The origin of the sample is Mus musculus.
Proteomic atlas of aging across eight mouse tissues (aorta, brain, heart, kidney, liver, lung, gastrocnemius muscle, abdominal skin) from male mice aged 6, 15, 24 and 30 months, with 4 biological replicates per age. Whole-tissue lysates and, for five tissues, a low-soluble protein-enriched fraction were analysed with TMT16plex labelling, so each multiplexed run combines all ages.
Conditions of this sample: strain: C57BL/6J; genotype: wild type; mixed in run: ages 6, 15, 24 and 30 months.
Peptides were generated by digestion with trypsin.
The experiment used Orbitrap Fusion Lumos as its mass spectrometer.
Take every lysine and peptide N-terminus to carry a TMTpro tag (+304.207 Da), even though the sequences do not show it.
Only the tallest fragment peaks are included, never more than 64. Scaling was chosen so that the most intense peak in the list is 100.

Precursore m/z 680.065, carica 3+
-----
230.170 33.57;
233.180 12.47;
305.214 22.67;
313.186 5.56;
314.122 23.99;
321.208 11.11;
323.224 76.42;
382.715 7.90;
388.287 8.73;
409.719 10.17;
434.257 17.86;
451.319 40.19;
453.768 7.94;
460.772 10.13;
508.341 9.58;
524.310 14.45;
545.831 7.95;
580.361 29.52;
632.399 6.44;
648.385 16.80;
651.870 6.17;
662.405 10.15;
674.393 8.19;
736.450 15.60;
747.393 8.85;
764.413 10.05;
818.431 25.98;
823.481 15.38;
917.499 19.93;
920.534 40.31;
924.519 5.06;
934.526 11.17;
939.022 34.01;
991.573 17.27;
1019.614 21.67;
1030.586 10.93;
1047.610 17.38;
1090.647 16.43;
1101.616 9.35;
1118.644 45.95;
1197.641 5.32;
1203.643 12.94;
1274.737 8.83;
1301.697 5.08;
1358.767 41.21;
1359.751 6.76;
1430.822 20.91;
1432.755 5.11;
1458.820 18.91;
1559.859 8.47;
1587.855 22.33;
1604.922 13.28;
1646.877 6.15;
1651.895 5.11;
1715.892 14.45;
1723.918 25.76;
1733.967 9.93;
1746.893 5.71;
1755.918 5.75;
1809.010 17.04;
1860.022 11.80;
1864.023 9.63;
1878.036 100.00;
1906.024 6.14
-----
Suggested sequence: ESSRAVIAPSGVEK
Probability: 99%
Other possibilities: none found
Elemental formula: C76[13C]14H154N20[15N]4O28 | Backbone bonds with an ion: 10 of 13 | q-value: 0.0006 | Protein: NADH dehydrogenase [ubiquinone] 1 beta subcomplex subunit 11, mitochondrial (Ndufb11, O09111) | Protein positions: 30-43 | Neutral mass: 2037.173 Da | Cleavage: one end was not made by the enzyme
Explained peaks: y_1 at 451.319, y_2 at 580.361, y_4 at 736.450, y_5 at 823.481, y_6 at 920.534, y_6++ at 460.772, y_7 at 991.573, y_13 at 1604.922, b_1 at 434.257, b_4 at 764.413, b_4++ at 382.715, b_6 at 934.526, b_7 at 1047.610, b_7++ at 524.310, b_8 at 1118.644, b_10++ at 651.870, b_11 at 1359.751, b_12 at 1458.820, b_13 at 1587.855, y_3-NH3 at 662.405, b_4-NH3 at 747.393, b_5-NH3 at 818.431, b_5-NH3++ at 409.719, b_6-NH3 at 917.499, b_7-NH3 at 1030.586, b_8-NH3 at 1101.616, a_7 at 1019.614, a_8 at 1090.647, a_12 at 1430.822, a_13 at 1559.859, prec-NH3+++ at 674.393, whole tag at 305.214